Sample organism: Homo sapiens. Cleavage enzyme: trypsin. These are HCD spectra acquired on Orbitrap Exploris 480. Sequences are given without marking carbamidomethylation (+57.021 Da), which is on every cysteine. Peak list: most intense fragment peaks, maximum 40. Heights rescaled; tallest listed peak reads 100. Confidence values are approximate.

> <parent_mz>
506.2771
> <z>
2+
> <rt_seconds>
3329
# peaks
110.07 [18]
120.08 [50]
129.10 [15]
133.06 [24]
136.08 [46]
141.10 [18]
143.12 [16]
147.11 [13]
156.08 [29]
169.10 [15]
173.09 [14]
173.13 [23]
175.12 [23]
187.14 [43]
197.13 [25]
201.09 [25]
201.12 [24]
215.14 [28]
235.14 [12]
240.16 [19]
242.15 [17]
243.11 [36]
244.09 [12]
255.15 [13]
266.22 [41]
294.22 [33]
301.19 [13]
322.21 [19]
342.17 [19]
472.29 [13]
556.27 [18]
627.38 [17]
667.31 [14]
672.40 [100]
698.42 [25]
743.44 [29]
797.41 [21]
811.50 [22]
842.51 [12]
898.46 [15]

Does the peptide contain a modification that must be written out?
No, nothing to report.

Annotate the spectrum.
m/z 156.08: y1
m/z 243.11: y2
m/z 342.17: y3
m/z 556.27: y5
m/z 797.41: y7
m/z 898.46: y8
m/z 215.14: b2
m/z 667.31: y6-NH3
m/z 197.13: b2-H2O
m/z 187.14: a2
m/z 110.07: Imm-H

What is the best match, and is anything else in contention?
ITLQDVVSH
Confidence in the match: 99%

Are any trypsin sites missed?
Count: 0.

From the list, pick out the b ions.
b2.

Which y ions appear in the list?
y1, y2, y3, y5, y7 and y8.

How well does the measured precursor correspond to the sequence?
That is an error of 0.0 ppm, since the calculated m/z is 506.2771.